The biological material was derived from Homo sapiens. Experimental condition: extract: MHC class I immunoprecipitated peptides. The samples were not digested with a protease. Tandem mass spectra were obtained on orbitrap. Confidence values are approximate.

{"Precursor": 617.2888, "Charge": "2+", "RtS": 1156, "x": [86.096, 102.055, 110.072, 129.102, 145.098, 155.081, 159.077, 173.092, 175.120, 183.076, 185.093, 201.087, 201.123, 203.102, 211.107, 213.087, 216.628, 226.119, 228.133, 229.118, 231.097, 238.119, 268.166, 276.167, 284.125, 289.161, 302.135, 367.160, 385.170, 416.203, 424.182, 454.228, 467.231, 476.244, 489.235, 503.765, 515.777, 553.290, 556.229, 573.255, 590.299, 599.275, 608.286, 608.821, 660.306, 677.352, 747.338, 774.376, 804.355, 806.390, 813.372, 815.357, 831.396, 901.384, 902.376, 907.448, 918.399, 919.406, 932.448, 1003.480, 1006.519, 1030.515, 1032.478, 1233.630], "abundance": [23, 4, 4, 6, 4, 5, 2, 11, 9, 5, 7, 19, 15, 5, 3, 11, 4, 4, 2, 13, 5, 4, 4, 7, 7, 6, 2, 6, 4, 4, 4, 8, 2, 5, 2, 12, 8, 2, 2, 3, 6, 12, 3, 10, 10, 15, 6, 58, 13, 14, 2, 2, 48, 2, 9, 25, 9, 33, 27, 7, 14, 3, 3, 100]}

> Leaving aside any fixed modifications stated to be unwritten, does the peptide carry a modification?
No.

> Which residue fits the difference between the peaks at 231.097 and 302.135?
Difference 71.038, in line with alanine (A) (residue mass 71.037).

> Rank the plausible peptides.
1) ETATGPSNAETR	almost certain, 99%

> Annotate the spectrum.
- y1, 175.120
- y2, 276.167
- y4, 476.244
- y7, 774.376
- y8, 831.396
- y8²⁺, 416.203
- y9, 932.448
- y10, 1003.480
- b2, 231.097
- b3, 302.135
- b2-H2O, 213.087
- b3-H2O, 284.125
- b4-H2O, 385.170
- a1, 102.055
- a2, 203.102
- precursor-H2O²⁺, 608.286

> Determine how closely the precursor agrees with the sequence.
Calculated m/z 617.2889 implies an error of -0.2 ppm.

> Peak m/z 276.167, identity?
m/z 276.167 is labelled y2, which refers to the last 2 residues (TR), charge 1+.